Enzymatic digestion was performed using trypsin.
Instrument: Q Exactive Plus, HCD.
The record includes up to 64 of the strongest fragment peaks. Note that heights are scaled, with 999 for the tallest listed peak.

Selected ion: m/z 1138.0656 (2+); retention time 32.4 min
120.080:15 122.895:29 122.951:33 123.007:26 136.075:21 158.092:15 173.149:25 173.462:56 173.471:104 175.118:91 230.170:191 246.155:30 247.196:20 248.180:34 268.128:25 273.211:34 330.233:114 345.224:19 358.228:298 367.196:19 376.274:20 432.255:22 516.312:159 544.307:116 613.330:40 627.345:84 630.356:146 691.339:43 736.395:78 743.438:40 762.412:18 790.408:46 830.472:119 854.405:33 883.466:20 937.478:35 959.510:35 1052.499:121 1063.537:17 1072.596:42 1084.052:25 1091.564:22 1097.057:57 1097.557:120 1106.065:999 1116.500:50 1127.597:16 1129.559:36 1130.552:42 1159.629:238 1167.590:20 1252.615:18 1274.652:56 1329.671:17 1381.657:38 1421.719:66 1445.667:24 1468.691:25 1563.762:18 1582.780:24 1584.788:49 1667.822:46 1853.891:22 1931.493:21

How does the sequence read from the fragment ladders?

The precursor has m/z 1138.0656 and charge 2+, which gives a neutral mass of 2274.117 Da.

Reading the y ions from the C-terminus, with water plus a proton (19.018) as the start:
y1 175.118: +156.100 = R
y2 246.155: +71.037 = A
y3 345.224: +99.069 = V
y4 432.255: +87.031 = S
y6 630.356: +198.101 = a gap that fits P + T (order open)
y7 743.438: +113.082 = L/I
y8 830.472: +87.034 = S
y9 959.510: +129.038 = E
y10 1072.596: +113.086 = L/I
y11 1159.629: +87.033 = S
y12 1274.652: +115.023 = D
y13 1421.719: +147.067 = F
y14 1584.788: +163.069 = Y
Taking the last y ion from MH+ leaves 690.34 = a gap, left open

b ladder from the N-terminus, baseline proton = 1.007:
b1 358.228: +357.221 = Q with the terminal +229.16
b2 544.307: +186.079 = W
b3 691.339: +147.032 = M(+15.99)
b4 854.405: +163.066 = Y
b6 1116.500: +262.095 = a gap that fits D + F, or M + M (order open)
b 1445.667: +329.167 = a gap, left open

These steps get as far as [TMT6plex]-QWM[Oxidation]YFDSLESL<gap 198.101>SVAR, leaving the gaps open. Mass does not tell L from I, so L stands for either.

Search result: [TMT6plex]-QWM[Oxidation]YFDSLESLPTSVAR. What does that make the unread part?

198.101: PT, 198.100 by calculation
The peptide's calculated mass is 2274.119 Da.

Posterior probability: 99%
Fragment matches: y1 at 175.118, y2 at 246.155, y3 at 345.224, y4 at 432.255, y6 at 630.356, y7 at 743.438, y8 at 830.472, y9 at 959.510, y10 at 1072.596, y11 at 1159.629, y12 at 1274.652, y13 at 1421.719, y14 at 1584.788, b1 at 358.228, b2 at 544.307, b3 at 691.339, b4 at 854.405, b6 at 1116.500, b9 at 1445.667, y1-17 at 158.092, y6-17 at 613.330, y15-64 at 1667.822, y16-64 at 1853.891, b3-64 at 627.345, b4-64 at 790.408, b5-64 at 937.478, b6-64 at 1052.499, b8-64 at 1252.615, b9-64 at 1381.657, b10-64 at 1468.691, a1 at 330.233, a2 at 516.312, p-64^2 at 1106.065, p-17^2 at 1129.559, imm. F at 120.080, imm. Y at 136.075, intact tag at 230.170